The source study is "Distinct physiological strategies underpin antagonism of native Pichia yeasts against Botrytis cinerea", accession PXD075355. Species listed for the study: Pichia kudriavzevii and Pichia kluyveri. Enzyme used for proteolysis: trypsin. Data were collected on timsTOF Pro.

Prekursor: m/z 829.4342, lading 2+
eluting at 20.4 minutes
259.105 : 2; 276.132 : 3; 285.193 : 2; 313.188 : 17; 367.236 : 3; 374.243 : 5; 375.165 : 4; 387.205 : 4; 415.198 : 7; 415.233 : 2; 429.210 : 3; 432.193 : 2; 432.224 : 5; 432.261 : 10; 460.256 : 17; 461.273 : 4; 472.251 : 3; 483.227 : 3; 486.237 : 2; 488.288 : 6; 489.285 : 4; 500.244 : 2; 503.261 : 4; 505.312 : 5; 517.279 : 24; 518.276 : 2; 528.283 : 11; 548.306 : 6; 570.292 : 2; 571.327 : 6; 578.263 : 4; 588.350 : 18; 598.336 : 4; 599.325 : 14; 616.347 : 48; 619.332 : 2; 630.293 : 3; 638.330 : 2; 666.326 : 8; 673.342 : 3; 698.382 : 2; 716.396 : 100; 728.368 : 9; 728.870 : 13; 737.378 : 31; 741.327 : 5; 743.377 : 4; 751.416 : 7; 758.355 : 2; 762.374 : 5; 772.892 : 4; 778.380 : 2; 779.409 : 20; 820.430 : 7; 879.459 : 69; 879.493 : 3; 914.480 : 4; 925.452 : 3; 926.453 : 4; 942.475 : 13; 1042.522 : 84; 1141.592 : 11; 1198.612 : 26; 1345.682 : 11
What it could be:
- LAQFGVYYPASSVQK	0.99
PTMs: none; Chemical formula: C78H116N18O22; Theoretical neutral mass: 1656.8512 Da; Precursor error: +1.6 ppm; Explained intensity: 84%; Order not shown by the fragments: P9-A10, V13-K15
Peak labels:
285.193 → a3
313.188 → b3
374.243 → y3
432.224 → internal QFGV
432.261 → a4
460.256 → b4
461.273 → y4
483.227 → internal GVYY
489.285 → a5
517.279 → b5
548.306 → y5
570.292 → internal PASSVQ
588.350 → a6
598.336 → b6-18
599.325 → b6-17
616.347 → b6
673.342 → y12^2
698.382 → y7-18
716.396 → y7
728.368 → y13-18^2
728.870 → y13-18^2 isotope
737.378 → y13^2
751.416 → a7
772.892 → y14^2
779.409 → b7
820.430 → p-18^2
879.459 → y8
914.480 → a8
925.452 → b8-17
942.475 → b8
1042.522 → y9
1141.592 → y10
1198.612 → y11
1345.682 → y12